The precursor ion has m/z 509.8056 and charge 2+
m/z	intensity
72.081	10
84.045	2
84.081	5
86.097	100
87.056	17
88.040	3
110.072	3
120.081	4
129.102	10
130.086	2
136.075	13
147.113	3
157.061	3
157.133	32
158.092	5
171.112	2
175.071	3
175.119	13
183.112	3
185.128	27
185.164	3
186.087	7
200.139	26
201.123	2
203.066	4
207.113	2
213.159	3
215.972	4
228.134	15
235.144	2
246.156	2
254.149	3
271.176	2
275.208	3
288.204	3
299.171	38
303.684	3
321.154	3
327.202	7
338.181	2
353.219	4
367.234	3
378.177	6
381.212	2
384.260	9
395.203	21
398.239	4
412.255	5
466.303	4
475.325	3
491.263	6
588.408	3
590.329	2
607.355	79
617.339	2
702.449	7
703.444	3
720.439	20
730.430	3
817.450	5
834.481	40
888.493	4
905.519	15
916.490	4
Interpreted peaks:
72.081  immonium V
86.097  immonium L/I
87.056  immonium N
136.075  immonium Y
157.133  a2
158.092  y1-NH3
171.112  int(IG)
175.119  y1
185.128  b2
185.164  int(IV-CO)
186.087  int(AN)
200.139  int(NI-CO)
213.159  int(IV)
228.134  int(NI)
271.176  a3
299.171  b3
321.154  y2-NH3
327.202  int(NIV)
338.181  y2
378.177  y3-NH3
384.260  a4
395.203  y3
398.239  int(ANIV)
412.255  b4
491.263  y4-NH3
590.329  y5-NH3
607.355  y5
720.439  y6
817.450  y7-NH3
834.481  y7
888.493  y8-NH3
905.519  y8
Putative peptide: LANIVIGYR
Est. probability: 0.99
PTMs: none
Chemical formula: C47H79N13O12
Mass error: -0.5 ppm
Share of listed intensity explained: 83%
Backbone bonds with an ion: 7 of 8
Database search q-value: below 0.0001
Protein: Formate--tetrahydrofolate ligase (fhs, Q59925)
Position in protein: 219-227
Taxon: Streptococcus mutans
Observed mass: 1017.597 Da
Order taken from the database: V5-I6

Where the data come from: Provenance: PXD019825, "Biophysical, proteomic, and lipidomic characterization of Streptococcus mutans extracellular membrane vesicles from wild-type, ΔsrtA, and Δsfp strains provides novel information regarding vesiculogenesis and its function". organism=Streptococcus mutans serotype C. The sample: material: cytoplasmic membrane; medium: Terleckyj defined medium; genotype: wild type. Cleaved with trypsin. Instrument of acquisition: Q Exactive HF.